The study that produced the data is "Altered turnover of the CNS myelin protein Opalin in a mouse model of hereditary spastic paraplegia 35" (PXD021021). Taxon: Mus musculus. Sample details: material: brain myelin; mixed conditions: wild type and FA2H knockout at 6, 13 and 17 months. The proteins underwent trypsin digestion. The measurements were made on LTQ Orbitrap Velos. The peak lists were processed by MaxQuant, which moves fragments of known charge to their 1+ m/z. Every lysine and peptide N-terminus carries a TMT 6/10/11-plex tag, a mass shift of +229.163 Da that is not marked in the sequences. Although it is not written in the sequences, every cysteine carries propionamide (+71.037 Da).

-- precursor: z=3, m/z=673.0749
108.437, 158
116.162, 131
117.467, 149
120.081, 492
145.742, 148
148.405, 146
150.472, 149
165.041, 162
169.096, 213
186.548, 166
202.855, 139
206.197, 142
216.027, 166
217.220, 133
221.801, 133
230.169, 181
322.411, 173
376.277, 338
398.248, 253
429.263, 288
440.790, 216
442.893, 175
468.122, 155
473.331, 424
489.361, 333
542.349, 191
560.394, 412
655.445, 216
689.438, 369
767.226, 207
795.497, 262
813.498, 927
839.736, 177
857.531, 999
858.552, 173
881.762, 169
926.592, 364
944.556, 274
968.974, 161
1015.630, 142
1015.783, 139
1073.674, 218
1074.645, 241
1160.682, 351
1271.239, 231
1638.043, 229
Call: ALQLGTLFSPAEALK
Chance of being right: 99%
Modified residues: only the fixed ones; Precursor error: +0.2 ppm; Matched intensity: 55%; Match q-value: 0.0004; Taxon: Mus musculus; Precursor neutral mass: 2016.203 Da; Order not fixed by the main ion series: A1-Q3, G5-T6, P10-A11
Labelled peaks:
| m/z | ion |
|---|---|
| 376.277 | y(1) |
| 489.361 | y(2) |
| 560.394 | y(3) |
| 689.438 | y(4) |
| 857.531 | y(6) |
| 429.263 | y(6)++ |
| 944.556 | y(7) |
| 542.349 | b(3) |
| 655.445 | b(4) |
| 813.498 | b(6) |
| 926.592 | b(7) |
| 1073.674 | b(8) |
| 1160.682 | b(9) |
| 795.497 | b(6)-H2O |
| 169.096 | PA internal |
| 120.081 | immonium F |
| 230.169 | tag ion |